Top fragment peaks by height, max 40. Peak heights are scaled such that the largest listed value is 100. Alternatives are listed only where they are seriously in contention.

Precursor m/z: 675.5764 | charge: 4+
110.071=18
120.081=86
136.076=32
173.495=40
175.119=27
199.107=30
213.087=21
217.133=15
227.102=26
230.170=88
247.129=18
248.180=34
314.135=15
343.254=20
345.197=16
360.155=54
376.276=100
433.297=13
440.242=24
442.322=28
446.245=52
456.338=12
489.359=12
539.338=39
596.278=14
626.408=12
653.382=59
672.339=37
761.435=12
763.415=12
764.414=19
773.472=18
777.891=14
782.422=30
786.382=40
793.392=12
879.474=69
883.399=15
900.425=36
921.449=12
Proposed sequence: [TMT6plex]-DTPENNPDTPFDFTPENYK[TMT6plex]
Probability correct: 99%
Next best: -
Modifications: a TMT 6/10/11-plex tag on the N-terminus and a TMT 6/10/11-plex tag on K19 | Bond coverage: 10 of 18 | Observed mass: 2698.276 Da | Stretches of unproven order: P3-E4, P7-T14
Assignments: 120.08 imm F, 136.08 imm Y, 199.11 TP internal, 213.09 PD internal, 227.10 PE internal, 230.17 tag ion, 314.14 PDT internal, 345.20 b1, 360.16 PFD internal, 376.28 y1, 440.24 y5++, 446.25 b2, 539.34 y2, 653.38 y3, 672.34 b4, 764.41 y4-H2O, 782.42 y4, 786.38 b5, 879.47 y5, 883.40 b6-NH3, 900.43 b6

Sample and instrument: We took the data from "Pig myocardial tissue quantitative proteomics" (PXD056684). Organism of origin: Sus scrofa domesticus. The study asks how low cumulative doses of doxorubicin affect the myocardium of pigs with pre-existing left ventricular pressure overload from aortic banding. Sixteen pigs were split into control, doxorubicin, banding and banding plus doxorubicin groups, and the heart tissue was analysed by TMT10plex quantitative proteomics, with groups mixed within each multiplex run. The sample: strain: Large White; material: myocardial tissue. Enzyme: trypsin. MS/MS on Orbitrap Fusion, fragmentation by HCD.